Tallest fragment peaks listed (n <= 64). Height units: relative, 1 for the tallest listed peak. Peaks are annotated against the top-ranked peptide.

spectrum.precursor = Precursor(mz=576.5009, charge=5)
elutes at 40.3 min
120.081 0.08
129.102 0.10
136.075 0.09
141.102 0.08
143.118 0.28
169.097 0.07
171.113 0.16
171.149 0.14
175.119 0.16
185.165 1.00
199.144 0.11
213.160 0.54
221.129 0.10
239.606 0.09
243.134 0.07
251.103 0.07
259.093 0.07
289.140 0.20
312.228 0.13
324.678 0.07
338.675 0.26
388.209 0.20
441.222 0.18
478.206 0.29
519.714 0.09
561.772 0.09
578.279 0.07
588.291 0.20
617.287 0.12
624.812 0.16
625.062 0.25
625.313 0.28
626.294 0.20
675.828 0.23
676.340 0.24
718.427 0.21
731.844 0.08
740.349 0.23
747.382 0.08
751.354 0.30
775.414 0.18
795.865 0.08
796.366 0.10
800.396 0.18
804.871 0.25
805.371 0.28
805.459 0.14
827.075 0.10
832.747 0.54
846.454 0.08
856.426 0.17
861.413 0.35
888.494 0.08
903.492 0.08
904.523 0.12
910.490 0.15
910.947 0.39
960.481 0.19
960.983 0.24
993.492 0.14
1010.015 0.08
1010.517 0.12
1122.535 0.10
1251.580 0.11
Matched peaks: 175.119 (y1+ +R); 441.222 (y3+ +HE); 588.291 (y4+ +F); 751.354 (y5+ +Y); 993.492 (y7+ +NK); 1122.535 (y8+ +E); 561.772 (y8++); 1251.580 (y9+ +E); 626.294 (y9++); 675.828 (y10++ +V); 740.349 (y11++ +E); 804.871 (y12++ +E); 861.413 (y13++ +I); 910.947 (y14++ +V); 960.481 (y15++ +V); 1010.015 (y16++ +V); 800.396 (y20+++); 832.747 (y21+++ +P); 856.426 (y22+++ +A); 213.160 (b2+ +IV); 312.228 (b3+ +V); 617.287 (y9-H2O++); 795.865 (y12-H2O++); 805.459 (b16-H2O++); 185.165 (a2+); 141.102 (internal-AP-CO); 143.118 (internal-VA-CO); 169.097 (internal-AP); 171.113 (internal-VA); 171.149 (internal-VV-CO); 199.144 (internal-VV); 243.134 (internal-IE); 259.093 (internal-EE); 478.206 (internal-PADGH); 120.081 (immonium F); 136.075 (immonium Y); 796.366 (y12-H2O++ 13C); 805.371 (y12++ 13C); 960.983 (y15++ 13C); 1010.517 (y16++ 13C)
Best match: IVVAPADGHVVVIEEVEENKYFHER
Match confidence: confident
Not ruled out: n/a
Modifications: none | Chemical formula: C130H200N34O40 | Explained intensity: 71% | Backbone bonds with an ion: 18 of 24 | Measured neutral mass: 2877.468 Da | Order not shown by the fragments: I1-V2, A6-H9, N19-K20, H23-E24

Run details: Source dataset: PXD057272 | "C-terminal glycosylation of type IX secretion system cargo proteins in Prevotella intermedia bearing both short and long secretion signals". Sampled organism(s): Prevotella intermedia ATCC 25611 = DSM 20706. Experimental condition: strain: ATCC 25611; medium: brain-heart infusion and tryptic soy broth with hemin, vitamin K and cysteine; time: 24 h growth. Cleaved with trypsin. The data come from Orbitrap Fusion Lumos.